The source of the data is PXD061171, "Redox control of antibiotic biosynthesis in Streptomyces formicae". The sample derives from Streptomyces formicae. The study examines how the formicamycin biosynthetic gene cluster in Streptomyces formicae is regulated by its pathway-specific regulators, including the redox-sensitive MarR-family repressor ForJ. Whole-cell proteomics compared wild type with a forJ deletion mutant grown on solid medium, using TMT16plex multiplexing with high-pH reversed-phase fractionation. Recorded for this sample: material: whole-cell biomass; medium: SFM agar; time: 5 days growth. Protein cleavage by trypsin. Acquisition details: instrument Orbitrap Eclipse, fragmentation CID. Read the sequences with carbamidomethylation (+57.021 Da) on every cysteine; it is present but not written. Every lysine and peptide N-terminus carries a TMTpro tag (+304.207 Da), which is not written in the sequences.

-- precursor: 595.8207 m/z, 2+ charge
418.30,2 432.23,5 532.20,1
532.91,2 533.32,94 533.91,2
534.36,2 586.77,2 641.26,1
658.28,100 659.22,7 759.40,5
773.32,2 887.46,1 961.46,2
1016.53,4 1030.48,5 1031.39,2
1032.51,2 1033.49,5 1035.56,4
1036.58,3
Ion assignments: 418.30 b(1)+, 432.23 y(3)+, 533.32 b(2)+, 759.40 b(4)+, 773.32 y(6)+, 887.46 b(5)+, 1016.53 b(6)+
Assignment: LDPEQER
Estimated confidence: secure
Lower-ranked matches: none found
Molecular formula: C44[13C]7H84N12[15N]2O18
Monoisotopic mass: 1189.6264 Da
Error: +0.4 ppm
Matched intensity: 45%
Protein: Chaperone protein DnaJ (dnaJ, A0ABY3WR11)
Location: 338-344
Order not shown by the fragments: P3-E4